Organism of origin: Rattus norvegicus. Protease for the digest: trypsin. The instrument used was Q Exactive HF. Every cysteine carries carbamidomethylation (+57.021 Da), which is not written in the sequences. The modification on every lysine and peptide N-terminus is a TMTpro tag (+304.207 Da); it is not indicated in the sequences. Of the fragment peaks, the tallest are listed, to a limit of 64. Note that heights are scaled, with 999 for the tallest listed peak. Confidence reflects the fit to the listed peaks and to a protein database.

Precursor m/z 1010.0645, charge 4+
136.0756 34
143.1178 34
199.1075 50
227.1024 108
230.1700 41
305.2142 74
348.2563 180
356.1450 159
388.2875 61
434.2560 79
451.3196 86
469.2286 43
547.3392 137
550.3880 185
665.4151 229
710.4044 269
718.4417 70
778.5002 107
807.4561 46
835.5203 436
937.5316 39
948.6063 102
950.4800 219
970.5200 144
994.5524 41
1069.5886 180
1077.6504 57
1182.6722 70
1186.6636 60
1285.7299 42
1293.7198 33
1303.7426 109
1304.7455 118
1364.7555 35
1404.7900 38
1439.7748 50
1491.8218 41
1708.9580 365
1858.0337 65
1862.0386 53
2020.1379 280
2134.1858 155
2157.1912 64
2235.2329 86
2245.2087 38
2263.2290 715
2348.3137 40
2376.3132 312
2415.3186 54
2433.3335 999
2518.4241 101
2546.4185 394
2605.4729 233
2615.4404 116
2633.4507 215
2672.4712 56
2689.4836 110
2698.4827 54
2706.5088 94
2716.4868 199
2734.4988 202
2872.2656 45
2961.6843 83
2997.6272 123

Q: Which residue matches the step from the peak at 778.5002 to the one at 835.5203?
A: A gap of 57.0201 fits glycine (G), residue mass 57.0215.

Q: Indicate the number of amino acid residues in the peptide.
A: Residue count: 30.

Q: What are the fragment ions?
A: 550.3880 y(2), 665.4151 y(3), 778.5002 y(4), 835.5203 y(5), 948.6063 y(6), 1077.6504 y(7), 1303.7426 y(9), 1404.7900 y(10), 1491.8218 y(11), 434.2560 b(1), 547.3392 b(2), 710.4044 b(3), 807.4561 b(4), 970.5200 b(5), 1069.5886 b(6), 1182.6722 b(7), 1439.7748 b(9), 1708.9580 b(11), 2020.1379 b(14), 2134.1858 b(15), 2263.2290 b(16), 2376.3132 b(17), 2433.3335 b(18), 2546.4185 b(19), 2633.4507 b(20), 2734.4988 b(21), 1285.7299 y(9)-H2O, 2245.2087 b(16)-H2O, 2415.3186 b(18)-H2O, 2615.4404 b(20)-H2O, 2716.4868 b(21)-H2O, 2235.2329 a(16), 2348.3137 a(17), 2518.4241 a(19), 2706.5088 a(21), 199.1075 int. PT, 227.1024 int. PE, 356.1450 int. PEE, 469.2286 int. PEEL, 718.4417 int. GLDK, 136.0756 immonium Y, 305.2142 cleaved tag, 1304.7455 y(9) M+1

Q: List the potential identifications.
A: EIYPYVIQELRPTLNELGISTPEELGLDKV
Probability: 99%

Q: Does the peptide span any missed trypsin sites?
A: n = 1; after K29.

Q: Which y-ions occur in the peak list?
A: y2, y3, y4, y5, y6, y7, y9, y10 and y11.

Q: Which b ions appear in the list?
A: b1, b2, b3, b4, b5, b6, b7, b9, b11, b14, b15, b16, b17, b18, b19, b20 and b21.